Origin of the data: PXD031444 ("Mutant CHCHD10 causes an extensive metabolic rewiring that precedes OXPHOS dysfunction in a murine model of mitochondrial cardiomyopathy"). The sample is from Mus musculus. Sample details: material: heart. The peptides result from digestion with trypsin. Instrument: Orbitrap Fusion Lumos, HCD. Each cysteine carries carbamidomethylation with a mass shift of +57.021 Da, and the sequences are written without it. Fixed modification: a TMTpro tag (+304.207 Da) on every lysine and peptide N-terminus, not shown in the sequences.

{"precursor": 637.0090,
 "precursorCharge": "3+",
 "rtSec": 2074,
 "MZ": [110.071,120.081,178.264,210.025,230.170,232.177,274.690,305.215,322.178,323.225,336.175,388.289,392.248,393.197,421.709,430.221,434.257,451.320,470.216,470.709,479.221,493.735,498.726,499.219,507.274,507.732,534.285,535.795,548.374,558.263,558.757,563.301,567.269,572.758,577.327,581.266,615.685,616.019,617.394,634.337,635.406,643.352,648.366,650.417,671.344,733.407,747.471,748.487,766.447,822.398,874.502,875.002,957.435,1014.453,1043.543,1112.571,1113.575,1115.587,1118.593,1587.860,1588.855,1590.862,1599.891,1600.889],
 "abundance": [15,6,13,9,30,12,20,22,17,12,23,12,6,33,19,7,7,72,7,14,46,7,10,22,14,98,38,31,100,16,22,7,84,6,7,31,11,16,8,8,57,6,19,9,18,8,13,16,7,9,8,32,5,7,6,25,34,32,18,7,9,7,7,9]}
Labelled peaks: 451.320 (y1 +K) | 548.374 (y2 +P) | 274.690 (y2 2+) | 635.406 (y3 +S) | 748.487 (y4 +I) | 534.285 (b2 +ND) | 671.344 (b3 +H) | 336.175 (b3 2+) | 393.197 (b4 2+ +N) | 421.709 (b5 2+ +G) | 957.435 (b6 +D) | 479.221 (b6 2+) | 1014.453 (b7 +G) | 507.732 (b7 2+) | 581.266 (b8 2+ +F) | 617.394 (y3-H2O) | 470.216 (b6-H2O 2+) | 470.709 (b6-NH3 2+) | 498.726 (b7-H2O 2+) | 499.219 (b7-NH3 2+) | 572.758 (b8-NH3 2+) | 643.352 (a3) | 110.071 (immonium H) | 120.081 (immonium F) | 305.215 (tag ion)
Match: NDHNGDGFISPK
Chance of being right: 99%
Monoisotopic mass: 1907.9987 Da
Mass error: +3.4 ppm
Share of listed intensity explained: 54%
Cleavages seen: 10 of 11
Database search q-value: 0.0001
Organism: Mus musculus
Neutral mass: 1908.005 Da